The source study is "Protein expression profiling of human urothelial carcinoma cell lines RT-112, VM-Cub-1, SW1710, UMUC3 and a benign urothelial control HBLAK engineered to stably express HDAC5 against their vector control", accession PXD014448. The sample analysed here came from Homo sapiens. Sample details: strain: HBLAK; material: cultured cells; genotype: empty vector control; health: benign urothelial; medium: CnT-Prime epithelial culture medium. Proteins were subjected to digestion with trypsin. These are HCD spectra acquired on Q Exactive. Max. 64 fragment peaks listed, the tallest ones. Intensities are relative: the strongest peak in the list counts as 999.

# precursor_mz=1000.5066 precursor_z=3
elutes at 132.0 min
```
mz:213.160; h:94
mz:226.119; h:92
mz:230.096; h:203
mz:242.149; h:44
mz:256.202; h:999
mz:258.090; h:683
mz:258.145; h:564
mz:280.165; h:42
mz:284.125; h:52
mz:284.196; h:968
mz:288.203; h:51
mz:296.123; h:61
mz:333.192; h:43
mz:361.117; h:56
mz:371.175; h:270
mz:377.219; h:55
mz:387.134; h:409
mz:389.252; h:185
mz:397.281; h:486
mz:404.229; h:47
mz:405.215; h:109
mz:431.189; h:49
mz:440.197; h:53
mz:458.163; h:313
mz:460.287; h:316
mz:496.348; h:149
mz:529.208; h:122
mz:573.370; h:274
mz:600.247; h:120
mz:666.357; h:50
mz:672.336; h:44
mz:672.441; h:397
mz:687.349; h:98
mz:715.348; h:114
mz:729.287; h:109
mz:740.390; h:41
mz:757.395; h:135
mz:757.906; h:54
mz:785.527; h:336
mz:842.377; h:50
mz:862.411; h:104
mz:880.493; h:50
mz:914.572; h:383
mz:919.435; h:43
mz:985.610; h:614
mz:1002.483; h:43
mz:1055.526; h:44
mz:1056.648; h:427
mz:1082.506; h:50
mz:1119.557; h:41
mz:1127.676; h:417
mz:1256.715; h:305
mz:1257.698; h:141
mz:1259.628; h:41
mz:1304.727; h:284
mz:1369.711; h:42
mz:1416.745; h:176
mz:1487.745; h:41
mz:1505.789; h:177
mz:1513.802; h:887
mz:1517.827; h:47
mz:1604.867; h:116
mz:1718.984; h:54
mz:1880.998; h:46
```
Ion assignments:
288.203,y2
389.252,y3
460.287,y4
573.370,y5
672.441,y6
785.527,y7
914.572,y8
985.610,y9
1056.648,y10
1127.676,y11
1256.715,y12
1416.745,y13
1513.802,y14
757.395,y14++
258.145,b3
405.215,b4
862.411,b8
1119.557,b11
1002.483,b10-H2O
377.219,a4
213.160,int(IV)
230.096,int(PC(+57.02)-CO)
258.090,int(PC(+57.02))
284.196,int(VLA)
361.117,int(C(+57.02)EA)
371.175,int(PC(+57.02)I)
387.134,int(PC(+57.02)E)
397.281,int(IVLA)
529.208,int(PC(+57.02)EAA)
600.247,int(PC(+57.02)EAAA)
Assignment: SVAFPC(+57.02)ISTGVFGYPC(+57.02)EAAAEIVLATLR
Confidence: 99%
Modifications: carbamidomethylation on C6 and carbamidomethylation on C16
Elemental formula: C135H211N33O40S2
Mass error: +1.6 ppm
Bond coverage: 17 of 27
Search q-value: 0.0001
Source protein: ADP-ribose glycohydrolase MACROD1 (MACROD1, Q9BQ69)
Measured neutral mass: 2998.498 Da